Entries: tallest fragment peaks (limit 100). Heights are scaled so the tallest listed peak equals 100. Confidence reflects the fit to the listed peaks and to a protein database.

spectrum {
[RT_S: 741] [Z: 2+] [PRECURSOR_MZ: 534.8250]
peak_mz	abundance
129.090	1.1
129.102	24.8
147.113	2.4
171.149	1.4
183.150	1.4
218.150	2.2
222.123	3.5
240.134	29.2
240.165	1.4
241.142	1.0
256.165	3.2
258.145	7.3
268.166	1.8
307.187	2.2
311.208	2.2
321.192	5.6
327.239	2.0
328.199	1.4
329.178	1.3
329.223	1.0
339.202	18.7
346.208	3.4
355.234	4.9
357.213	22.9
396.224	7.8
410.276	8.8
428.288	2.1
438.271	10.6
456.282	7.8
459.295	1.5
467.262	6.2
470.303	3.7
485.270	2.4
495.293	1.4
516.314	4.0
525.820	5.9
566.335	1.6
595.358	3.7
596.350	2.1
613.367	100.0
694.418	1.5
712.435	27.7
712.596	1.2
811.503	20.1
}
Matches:
#1 EKVVPGLQAK (0.99)
Modified residues: none; Calculated mass: 1067.6339 Da; Precursor error: +1.5 ppm; Intensity explained: 86%; From protein: Large ribosomal subunit protein uL5 (rplE, B2UQM3); Residues: 12-21; Organism: Akkermansia muciniphila; Measured neutral mass: 1067.635 Da
Identified fragments: 129.102 y1-H2O; 147.113 y1; 218.150 y2; 240.134 b2-H2O; 258.145 b2; 268.166 b5-H2O^2; 307.187 y6^2; 327.239 internal KVV; 328.199 y3-H2O; 329.178 y3-NH3; 339.202 b3-H2O; 346.208 y3; 357.213 b3; 396.224 internal PGLQ; 428.288 a4; 438.271 b4-H2O; 456.282 b4; 459.295 y4; 467.262 internal PGLQA; 470.303 y9^2; 516.314 y5; 525.820 precursor-H2O^2; 613.367 y6; 712.435 y7; 811.503 y8

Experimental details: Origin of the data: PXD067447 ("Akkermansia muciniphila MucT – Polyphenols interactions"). In terms of species, the sample is from Akkermansia muciniphila ATCC BAA-835. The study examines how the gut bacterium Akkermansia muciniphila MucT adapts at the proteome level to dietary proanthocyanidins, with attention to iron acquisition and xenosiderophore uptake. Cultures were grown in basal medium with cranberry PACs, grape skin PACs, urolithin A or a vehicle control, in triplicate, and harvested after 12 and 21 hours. Experimental condition: strain: MucT (ATCC BAA-835); material: cells; medium: basal medium; treatment: vehicle control; time: 12 h. Enzyme used for proteolysis: trypsin. Acquisition details: instrument Orbitrap Exploris 480, fragmentation HCD.